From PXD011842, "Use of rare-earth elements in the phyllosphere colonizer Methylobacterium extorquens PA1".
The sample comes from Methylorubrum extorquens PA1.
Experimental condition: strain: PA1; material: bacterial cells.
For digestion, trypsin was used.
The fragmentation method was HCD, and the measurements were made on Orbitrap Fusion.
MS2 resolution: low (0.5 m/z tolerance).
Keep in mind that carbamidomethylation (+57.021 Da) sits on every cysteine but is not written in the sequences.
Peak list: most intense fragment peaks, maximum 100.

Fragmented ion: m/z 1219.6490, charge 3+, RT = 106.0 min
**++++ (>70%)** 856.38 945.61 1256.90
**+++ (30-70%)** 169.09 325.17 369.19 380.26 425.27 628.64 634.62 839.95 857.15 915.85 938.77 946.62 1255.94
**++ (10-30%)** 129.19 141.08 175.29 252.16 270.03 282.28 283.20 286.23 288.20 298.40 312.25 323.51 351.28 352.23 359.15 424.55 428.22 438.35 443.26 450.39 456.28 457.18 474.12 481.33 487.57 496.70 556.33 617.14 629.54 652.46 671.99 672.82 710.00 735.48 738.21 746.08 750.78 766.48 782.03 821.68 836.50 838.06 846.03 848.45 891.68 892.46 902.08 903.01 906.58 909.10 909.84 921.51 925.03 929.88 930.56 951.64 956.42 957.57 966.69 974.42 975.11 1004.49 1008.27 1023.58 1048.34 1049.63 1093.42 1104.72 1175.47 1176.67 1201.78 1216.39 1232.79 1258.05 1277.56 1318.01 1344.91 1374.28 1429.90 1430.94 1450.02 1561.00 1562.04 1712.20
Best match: EASVPATTLHELIQAGADAAPALSSPGGVPLTFQALR, 0.90
Precursor mass error: +1.1 ppm
Matched intensity: 32%
Cleavages seen: 13 of 36
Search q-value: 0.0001
Measured neutral mass: 3655.925 Da
Order taken from the database: E1-Q14, G16-D18, P21-L23, P26-V29, F33-L36
Fragment assignments:
175.29 y_1
288.20 y_2 or b_3
369.19 b_4-H2O
628.64 y_12^2+
634.62 y_5
671.99 y_13^2+
735.48 y_6
746.08 b_14^2+
848.45 y_7
856.38 y_17^2+
891.68 y_18^2+
903.01 b_18^2+
938.77 b_19^2+
945.61 y_8
946.62 y_8 13C
974.42 b_20^2+
1201.78 b_25^2+
1255.94 y_12
1429.90 y_14
1430.94 y_14 13C
1562.04 b_15